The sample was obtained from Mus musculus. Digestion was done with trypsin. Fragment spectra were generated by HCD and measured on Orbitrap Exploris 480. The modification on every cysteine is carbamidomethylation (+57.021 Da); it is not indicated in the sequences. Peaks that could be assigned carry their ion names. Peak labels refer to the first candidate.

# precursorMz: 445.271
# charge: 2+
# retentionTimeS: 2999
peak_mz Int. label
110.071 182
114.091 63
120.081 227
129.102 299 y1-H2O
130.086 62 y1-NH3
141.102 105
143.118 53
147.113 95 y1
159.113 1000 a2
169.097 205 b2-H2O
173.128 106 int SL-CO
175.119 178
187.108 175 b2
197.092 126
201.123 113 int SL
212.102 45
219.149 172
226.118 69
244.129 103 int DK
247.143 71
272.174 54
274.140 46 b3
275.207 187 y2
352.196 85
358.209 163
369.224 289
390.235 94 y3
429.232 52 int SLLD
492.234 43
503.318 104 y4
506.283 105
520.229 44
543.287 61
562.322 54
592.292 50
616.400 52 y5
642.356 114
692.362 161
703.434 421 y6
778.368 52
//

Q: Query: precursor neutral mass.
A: By the relation M = (m/z − 1.00728) × 2, M is 888.527 Da.

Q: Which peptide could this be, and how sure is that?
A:
#1 SVSLLDKK	0.99